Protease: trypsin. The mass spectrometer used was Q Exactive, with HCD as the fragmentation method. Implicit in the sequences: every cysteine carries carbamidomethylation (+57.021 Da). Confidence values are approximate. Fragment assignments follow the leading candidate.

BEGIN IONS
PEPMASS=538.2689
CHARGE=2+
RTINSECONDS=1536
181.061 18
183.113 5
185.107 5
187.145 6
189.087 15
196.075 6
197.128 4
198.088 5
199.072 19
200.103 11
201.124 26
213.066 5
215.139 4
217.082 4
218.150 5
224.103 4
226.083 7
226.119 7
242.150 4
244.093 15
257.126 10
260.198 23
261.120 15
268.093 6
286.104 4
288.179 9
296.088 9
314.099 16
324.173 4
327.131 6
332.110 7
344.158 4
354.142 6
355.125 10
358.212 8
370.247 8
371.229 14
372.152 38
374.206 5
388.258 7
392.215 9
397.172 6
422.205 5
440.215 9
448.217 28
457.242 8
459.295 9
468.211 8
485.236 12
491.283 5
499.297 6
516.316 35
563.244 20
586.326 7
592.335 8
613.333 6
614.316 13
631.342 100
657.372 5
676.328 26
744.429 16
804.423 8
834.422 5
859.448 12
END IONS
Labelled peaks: 260.198 (y2 +IK), 388.258 (y3 +Q), 459.295 (y4 +A), 516.316 (y5 +G), 631.342 (y6 +N[Deamidated]), 744.429 (y7 +L), 859.448 (y8 +D), 217.082 (b2 +ES), 332.110 (b3 +D), 370.247 (y3-H2O), 371.229 (y3-NH3), 614.316 (y6-NH3), 199.072 (b2-H2O), 314.099 (b3-H2O), 189.087 (a2), 244.093 (int. N[Deamidated]GA), 257.126 (int. GAQ), 372.152 (int. N[Deamidated]GAQ)
Top candidate: ESDLN[Deamidated]GAQIK
Reliability: 0.99
Lower-ranked matches: -
Elemental formula: C44H74N12O19 | Precursor mass error: +3.6 ppm | Cleavages seen: 7 of 9 | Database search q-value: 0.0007 | Species: Homo sapiens | Measured neutral mass: 1074.523 Da